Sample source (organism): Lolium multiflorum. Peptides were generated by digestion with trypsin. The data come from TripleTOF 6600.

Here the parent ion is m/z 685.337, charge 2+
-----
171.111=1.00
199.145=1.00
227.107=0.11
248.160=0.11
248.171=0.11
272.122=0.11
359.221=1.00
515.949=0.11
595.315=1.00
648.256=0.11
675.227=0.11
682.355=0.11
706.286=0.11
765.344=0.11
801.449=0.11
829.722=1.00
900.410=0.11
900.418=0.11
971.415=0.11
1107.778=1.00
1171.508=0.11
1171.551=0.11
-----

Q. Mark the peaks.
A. 248.160: y2 +TK, 595.315: y5 +AFE, 682.355: y6 +S, 900.410: y8 +AM[Oxidation], 971.415: y9 +A, 1171.551: y11 +AE, 199.145: b2 +VV, 272.122: int. AEA

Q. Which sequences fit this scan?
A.
- VVAEAAM[Oxidation]SAFETK (confidence 99%)